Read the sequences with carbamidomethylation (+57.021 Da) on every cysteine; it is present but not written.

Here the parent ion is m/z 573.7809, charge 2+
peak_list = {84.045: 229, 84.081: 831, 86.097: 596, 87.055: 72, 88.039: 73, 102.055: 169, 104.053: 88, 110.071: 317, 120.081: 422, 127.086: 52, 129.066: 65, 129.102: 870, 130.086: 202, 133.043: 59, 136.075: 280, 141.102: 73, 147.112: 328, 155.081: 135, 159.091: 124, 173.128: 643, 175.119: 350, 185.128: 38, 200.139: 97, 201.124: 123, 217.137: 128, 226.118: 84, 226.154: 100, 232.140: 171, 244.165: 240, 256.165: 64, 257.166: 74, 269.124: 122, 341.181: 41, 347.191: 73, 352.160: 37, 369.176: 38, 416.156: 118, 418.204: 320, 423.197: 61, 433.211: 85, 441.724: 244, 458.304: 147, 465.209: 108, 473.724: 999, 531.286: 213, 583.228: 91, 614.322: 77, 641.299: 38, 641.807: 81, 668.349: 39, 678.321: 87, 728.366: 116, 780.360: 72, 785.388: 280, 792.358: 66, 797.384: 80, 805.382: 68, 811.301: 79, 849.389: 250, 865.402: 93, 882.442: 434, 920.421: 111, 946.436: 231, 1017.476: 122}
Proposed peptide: SIPGNM[Oxidation]IGEGR
Certainty: high, 99%
PTMs: oxidation on M6
Calculated monoisotopic mass: 1145.5499 Da
Explained intensity: 50%
Bonds covered: 8 of 10
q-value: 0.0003
Protein: Peroxiredoxin-like 2A (MEDL_51587, A0A8S3U1M0)
Measured neutral mass: 1145.547 Da
Peaks accounted for:
175.119: y1
232.140: y2
418.204: y4
531.286: y5
678.321: y6
792.358: y7
849.389: y8
946.436: y9
473.724: y9++
201.124: b2
614.322: y6-CH4SO
728.366: y7-CH4SO
785.388: y8-CH4SO
882.442: y9-CH4SO
441.724: y9-CH4SO++
465.209: y9-NH3++
173.128: a2
269.124: internal-PGN
416.156: internal-PGNM[Oxidation]
84.045: E-H2O immonium
86.097: L/I immonium
87.055: N immonium
102.055: E immonium
104.053: M immonium

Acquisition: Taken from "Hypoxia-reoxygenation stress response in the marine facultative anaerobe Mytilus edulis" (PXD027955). Sampled organism(s): Mytilus edulis. Sample details: material: digestive gland mitochondria; extract: phosphoprotein enrichment; treatment: hypoxia-reoxygenation (10 min anoxia, 15 min reoxygenation). The digestion used trypsin. The instrument was Q Exactive.